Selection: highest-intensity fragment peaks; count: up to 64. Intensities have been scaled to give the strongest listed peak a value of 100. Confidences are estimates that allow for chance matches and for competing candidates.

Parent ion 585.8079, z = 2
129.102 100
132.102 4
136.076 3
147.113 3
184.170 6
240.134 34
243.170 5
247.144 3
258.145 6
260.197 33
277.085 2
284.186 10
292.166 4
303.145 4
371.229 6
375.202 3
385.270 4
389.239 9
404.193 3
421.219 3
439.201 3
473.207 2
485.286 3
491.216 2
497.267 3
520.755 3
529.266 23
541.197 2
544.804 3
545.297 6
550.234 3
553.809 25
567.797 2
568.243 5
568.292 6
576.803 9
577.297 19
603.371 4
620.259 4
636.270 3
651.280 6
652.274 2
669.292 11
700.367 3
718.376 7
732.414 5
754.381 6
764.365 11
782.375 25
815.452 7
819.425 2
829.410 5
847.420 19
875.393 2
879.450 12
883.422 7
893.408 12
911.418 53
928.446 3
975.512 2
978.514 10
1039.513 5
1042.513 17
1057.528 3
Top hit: KYM[Oxidation]ETIEKL
Posterior probability: 99%
Modified residues: oxidation on M3
Molecular formula: C52H87N11O17S
Mass error: +0.9 ppm
Intensity explained: 65%
Backbone bonds with an ion: 8 of 8
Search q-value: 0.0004
From protein: Protein phosphatase 1 regulatory subunit 21 (PPP1R21, Q6ZMI0)
Species: Homo sapiens
Precursor neutral mass: 1169.601 Da
Residues whose order the peaks leave open: none
Ions assigned: 132.102 = y1, 260.197 = y2, 389.239 = y3, 603.371 = y5, 732.414 = y6, 879.450 = y7, 1042.513 = y8, 292.166 = b2, 439.201 = b3, 568.243 = b4, 669.292 = b5, 782.375 = b6, 911.418 = b7, 1039.513 = b8, 243.170 = y2-NH3, 371.229 = y3-H2O, 815.452 = y7-CH4SO, 978.514 = y8-CH4SO, 375.202 = b3-CH4SO, 550.234 = b4-H2O, 651.280 = b5-H2O, 718.376 = b6-CH4SO, 764.365 = b6-H2O, 847.420 = b7-CH4SO, 893.408 = b7-H2O, 975.512 = b8-CH4SO, 754.381 = a6, 883.422 = a7, 553.809 = precursor-CH4SO 2+, 576.803 = precursor-H2O 2+, 577.297 = precursor-NH3 2+, 240.134 = internal-EK-H2O, 258.145 = internal-EK, 277.085 = internal-M[Oxidation]E, 491.216 = internal-M[Oxidation]ETI, 541.197 = internal-YM[Oxidation]ET, 136.076 = imm(Y)

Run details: Species: Homo sapiens. Experimental condition: extract: HLA-I bound peptides (immunoprecipitation). Enzyme: none (no digestion step). Tandem mass spectra were obtained on Orbitrap Fusion Lumos by means of HCD fragmentation.